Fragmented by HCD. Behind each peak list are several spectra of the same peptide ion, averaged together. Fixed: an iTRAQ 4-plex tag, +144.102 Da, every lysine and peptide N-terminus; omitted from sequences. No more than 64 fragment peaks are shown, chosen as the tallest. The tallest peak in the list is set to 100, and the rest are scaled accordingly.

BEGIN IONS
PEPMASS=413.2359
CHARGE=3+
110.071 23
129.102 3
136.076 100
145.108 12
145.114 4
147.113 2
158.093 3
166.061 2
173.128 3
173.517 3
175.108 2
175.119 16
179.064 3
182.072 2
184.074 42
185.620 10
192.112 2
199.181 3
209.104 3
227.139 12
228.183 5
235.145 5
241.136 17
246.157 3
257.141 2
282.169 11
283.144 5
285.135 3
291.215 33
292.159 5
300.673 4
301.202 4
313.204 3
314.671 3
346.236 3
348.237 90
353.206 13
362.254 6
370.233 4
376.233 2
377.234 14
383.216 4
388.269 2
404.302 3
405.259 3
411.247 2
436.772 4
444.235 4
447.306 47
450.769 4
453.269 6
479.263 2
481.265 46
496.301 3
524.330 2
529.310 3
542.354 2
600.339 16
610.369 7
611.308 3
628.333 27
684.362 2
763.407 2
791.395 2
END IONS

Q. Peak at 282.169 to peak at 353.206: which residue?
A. The observed gap, 71.037, agrees with the residue mass of alanine (A), 71.037.

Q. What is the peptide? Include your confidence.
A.
1. HAQFYVGK - high, 99%

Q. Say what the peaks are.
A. y(1) at 291.215 | y(2) at 348.237 | y(3) at 447.306 | y(4) at 610.369 | b(1) at 282.169 | b(2) at 353.206 | b(3) at 481.265 | b(3)²⁺ at 241.136 | b(4) at 628.333 | b(4)²⁺ at 314.671 | b(5) at 791.395 | b(4)-NH3 at 611.308 | a(3) at 453.269 | a(4) at 600.339 | a(5) at 763.407 | immonium H at 110.071 | immonium Y at 136.076 | tag ion at 145.108

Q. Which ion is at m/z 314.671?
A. m/z 314.671 corresponds to b(4)²⁺, i.e. the first 4 residues (HAQF), charge 2+.

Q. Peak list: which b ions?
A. b1, b2, b3, b4 and b5.

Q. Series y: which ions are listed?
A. y1, y2, y3 and y4.